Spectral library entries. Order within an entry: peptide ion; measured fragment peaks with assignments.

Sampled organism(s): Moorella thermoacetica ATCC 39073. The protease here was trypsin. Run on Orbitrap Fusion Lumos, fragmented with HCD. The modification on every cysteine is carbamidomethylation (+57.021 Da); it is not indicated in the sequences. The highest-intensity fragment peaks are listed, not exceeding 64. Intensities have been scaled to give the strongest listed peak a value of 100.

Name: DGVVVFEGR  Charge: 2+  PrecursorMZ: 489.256
120.081	3	imm. F
129.103	3	?
132.102	4	?
136.076	2	?
141.066	2	?
145.061	3	a(2)
147.113	3	?
155.082	7	?
158.092	2	y(1)-17
171.149	9	VV-28 internal
173.056	8	b(2)
173.092	2	?
175.119	5	y(1)
183.149	4	?
199.072	2	?
199.144	6	VV internal
201.123	2	?
211.144	2	?
215.139	4	?
217.082	2	?
226.119	2	?
227.066	11	?
227.103	3	?
229.118	2	?
232.141	14	y(2)
243.134	2	?
244.129	12	a(3)
245.077	34	?
245.186	19	?
268.166	14	?
272.124	44	b(3)
277.119	2	FE internal
294.145	5	?
312.155	4	?
340.151	4	?
344.158	2	y(3)-17
353.255	7	?
358.161	7	?
361.183	6	y(3)
369.228	2	?
371.193	11	b(4)
381.250	5	?
395.749	7	?
407.231	4	?
425.238	2	?
432.260	17	?
483.268	28	?
491.226	3	y(4)-17
508.252	48	y(4)
565.337	3	?
596.352	14	?
607.320	81	y(5)
625.864	2	?
626.366	2	?
693.437	3	?
706.389	100	y(6)
709.437	5	?
735.441	6	?
766.458	24	?
776.475	3	?
790.495	2	?
805.459	2	y(7)
863.511	6	?
864.495	6	?
Est. probability: 0.99

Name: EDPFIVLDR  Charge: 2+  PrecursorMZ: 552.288
120.081	13	imm. F
129.103	12	?
130.087	12	?
136.076	10	?
147.113	21	?
157.133	7	?
159.092	12	?
175.119	22	y(1)
178.248	14	?
183.113	17	?
199.073	5	?
201.124	32	?
203.119	9	?
217.083	6	a(2)
217.133	24	?
227.067	6	b(2)-18
229.118	28	?
245.079	6	b(2)
245.128	20	?
251.123	6	?
260.197	14	?
274.121	6	?
290.149	5	y(2)
315.148	6	?
324.120	14	b(3)-18
344.146	12	?
358.211	6	PFI internal
373.282	9	?
403.230	18	y(3)
430.256	40	y(7)^2+
431.181	5	?
443.194	11	?
444.317	15	?
444.751	5	?
471.186	10	b(4)-18
501.207	12	?
502.218	17	?
502.304	60	y(4)
534.734	6	?
543.745	10	?
555.360	7	?
572.379	11	?
573.381	13	?
614.295	6	?
615.291	8	?
615.386	51	y(5)
616.232	13	?
617.239	19	?
698.320	5	?
710.322	6	?
729.313	8	?
730.321	15	?
758.461	9	?
759.461	27	?
762.452	35	y(6)
824.361	10	?
843.399	6	?
859.504	31	y(7)
873.483	16	?
874.486	62	?
888.492	5	?
971.508	6	?
988.511	17	?
989.513	100	?
Est. probability: 0.90

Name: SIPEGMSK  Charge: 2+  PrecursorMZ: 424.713
110.072	5	?
120.081	6	?
128.107	5	?
129.066	2	?
129.103	20	y(1)-18
130.087	10	y(1)-17
131.082	5	?
136.076	11	?
142.123	5	?
143.118	3	?
147.113	16	y(1)
157.133	3	?
158.092	4	?
159.076	3	?
173.129	100	a(2)
175.093	3	?
175.119	23	?
178.250	4	?
187.144	9	?
197.129	3	?
199.108	13	PE-28 internal
201.124	9	b(2)
213.087	3	?
215.139	5	?
216.134	6	y(2)-18
227.103	13	PE internal
231.095	3	?
234.145	15	y(2)
241.082	4	?
249.159	3	?
262.140	2	?
267.108	3	?
274.187	4	?
284.124	23	PEG internal
315.650	3	y(6)-18^2+
324.655	30	y(6)^2+
325.150	3	?
339.167	8	?
355.125	3	?
361.220	9	?
365.186	4	y(3)
385.257	7	?
387.173	8	?
394.657	4	?
407.191	3	?
415.167	7	PEGM internal
415.740	3	?
422.207	28	y(4)
475.308	3	?
484.188	3	?
486.305	7	?
502.198	4	PEGMS internal
520.205	4	?
533.237	9	y(5)-18
551.250	23	y(5)
569.347	8	?
572.332	3	?
588.352	3	?
589.353	6	?
630.293	4	y(6)-18
633.332	5	?
648.303	49	y(6)
670.388	6	?
734.394	4	?
Est. probability: 0.99

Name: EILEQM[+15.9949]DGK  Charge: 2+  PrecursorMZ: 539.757
110.072	14	?
129.102	34	y(1)-18
130.087	16	y(1)-17
136.076	21	?
143.118	36	?
147.113	29	y(1)
166.062	14	?
175.119	34	?
178.250	19	?
197.129	22	?
203.103	12	?
204.082	10	?
204.134	10	y(2)
207.125	8	?
212.104	8	?
215.139	51	a(2)
218.150	10	?
226.157	7	?
232.075	9	?
235.120	46	?
243.134	20	b(2)
248.162	8	?
263.103	8	?
278.154	11	?
321.156	10	?
332.196	8	?
363.175	10	?
402.195	8	?
405.234	18	?
405.737	56	?
410.729	19	?
419.209	8	?
445.270	10	?
445.753	9	?
453.761	22	?
454.263	100	?
462.252	8	?
466.197	8	y(4)
488.276	8	?
496.252	9	?
513.230	10	?
523.244	11	?
530.730	11	?
543.348	13	?
577.226	11	y(5)-17
594.254	10	y(5)
655.384	13	?
659.298	13	y(6)-64
672.407	21	?
673.409	31	?
674.358	8	?
705.286	10	y(6)-18
723.296	23	y(6)
741.416	21	?
761.423	7	?
772.381	18	y(7)-64
775.401	17	?
809.465	9	?
810.466	18	?
836.382	30	y(7)
846.431	29	?
906.509	8	?
907.523	22	?
908.539	8	?
Est. probability: 0.99

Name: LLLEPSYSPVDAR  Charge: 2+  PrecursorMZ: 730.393
110.162	3	?
129.103	5	?
130.087	5	?
131.082	4	?
136.076	21	imm. Y
147.113	10	?
157.134	3	?
159.077	12	?
171.149	4	?
175.119	6	y(1)
178.248	6	?
185.092	3	PS internal
199.147	5	?
199.181	24	a(2)
200.104	3	?
200.139	4	?
215.139	4	LE-28 internal
223.108	12	SY-28 internal
227.176	38	b(2)
228.098	8	?
228.135	3	?
243.134	10	LE internal
246.110	12	?
246.156	25	y(2)
251.102	3	SY internal
260.197	8	?
270.181	3	?
327.203	4	?
331.234	9	?
340.260	10	b(3)
356.218	5	LLE internal
363.167	5	?
462.276	8	?
469.304	3	b(4)
496.246	11	y(9)^2+
504.251	2	?
533.313	10	?
557.305	11	y(5)
571.348	5	?
587.287	2	?
644.337	11	y(6)
646.396	8	?
717.433	9	?
807.400	7	y(7)
846.477	12	?
894.433	9	y(8)
929.515	4	?
973.468	4	y(9)-18
986.534	16	?
991.485	100	y(9)
993.512	4	?
1032.523	3	?
1050.532	15	?
1074.490	3	?
1075.496	5	?
1076.497	7	?
1102.514	4	y(10)-18
1120.528	12	y(10)
1149.598	3	?
1150.603	3	?
1189.591	3	?
1233.611	11	y(11)
1259.627	2	?
1260.612	4	?
Est. probability: 0.99